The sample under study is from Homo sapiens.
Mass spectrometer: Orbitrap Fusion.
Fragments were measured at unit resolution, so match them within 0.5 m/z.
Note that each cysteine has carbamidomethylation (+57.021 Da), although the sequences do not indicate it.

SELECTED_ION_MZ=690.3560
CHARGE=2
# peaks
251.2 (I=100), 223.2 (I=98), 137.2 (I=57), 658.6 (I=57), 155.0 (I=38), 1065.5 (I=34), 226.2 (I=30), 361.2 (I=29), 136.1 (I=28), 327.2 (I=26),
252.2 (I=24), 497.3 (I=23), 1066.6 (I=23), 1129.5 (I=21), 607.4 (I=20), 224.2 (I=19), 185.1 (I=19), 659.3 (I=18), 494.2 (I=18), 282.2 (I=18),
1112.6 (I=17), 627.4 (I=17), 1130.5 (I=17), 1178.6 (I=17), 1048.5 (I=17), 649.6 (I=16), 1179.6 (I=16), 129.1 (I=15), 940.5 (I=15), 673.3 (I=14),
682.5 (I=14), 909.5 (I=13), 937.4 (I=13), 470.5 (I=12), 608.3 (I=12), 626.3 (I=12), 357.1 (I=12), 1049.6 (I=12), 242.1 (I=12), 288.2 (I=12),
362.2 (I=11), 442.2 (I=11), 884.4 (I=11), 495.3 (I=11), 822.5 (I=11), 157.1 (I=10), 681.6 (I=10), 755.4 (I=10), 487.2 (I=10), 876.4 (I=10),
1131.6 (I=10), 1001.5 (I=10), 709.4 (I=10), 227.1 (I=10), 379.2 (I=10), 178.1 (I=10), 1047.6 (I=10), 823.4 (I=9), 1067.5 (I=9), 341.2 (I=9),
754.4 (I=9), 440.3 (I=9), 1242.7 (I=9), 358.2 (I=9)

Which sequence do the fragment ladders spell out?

The precursor appears at m/z 690.3560 with charge 2+; its neutral mass is 1378.697 Da.

y ladder as read from the C-terminus, with water plus a proton (19.018) as the base:
y 155.0: +136.0 = unidentified residues
y 226.2: +71.2 = A
y 327.2: +101.0 = T
y 440.3: +113.1 = L/I
y 497.3: +57.0 = G
y 626.3: +129.0 = E
y 1001.5: +375.2 = unidentified residues
y 1129.5: +128.0 = K/Q
y 1242.7: +113.2 = L/I
Remaining mass between the last y ion and MH+: 137.0 = H

For the b series, read from the N-terminus and start from a proton (1.007):
b2 251.2: +250.2 = possibly H + L/I, or S + Y (order not shown)
b3 379.2: +128.0 = K/Q
b4 494.2: +115.0 = D
b5 607.4: +113.2 = L/I
b6 754.4: +147.0 = a mass that would fit F, or M(+15.99)
b 940.5: +186.1 = possibly W, or A + D, or E + G, or S + V (order not shown)

That gives HL(K/Q)DL(147.0 Da)EGLTA(136.0 Da); these steps do not settle the rest. Read L as L or I.

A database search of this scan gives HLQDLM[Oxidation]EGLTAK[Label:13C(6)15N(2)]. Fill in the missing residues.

Gap 147.0 -> M[Oxidation] (147.035)
Gap 136.0 -> K[Label:13C(6)15N(2)] (136.109)
The whole peptide comes to 1378.701 Da, against 1378.697 measured.

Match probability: 99%
Matched peaks: 251.2 b2; 223.2 a2; 137.2 y1-H2O; 155.0 y1; 226.2 y2; 361.2 b3-H2O; 327.2 y3; 497.3 y5; 1129.5 y10; 607.4 b5; 494.2 b4; 1130.5 y10 13C; 940.5 b8; 626.3 y6; 681.6 parent-H2O++; 755.4 y7-H2O; 1001.5 y9; 379.2 b3; 754.4 b6; 440.3 y4; 1242.7 y11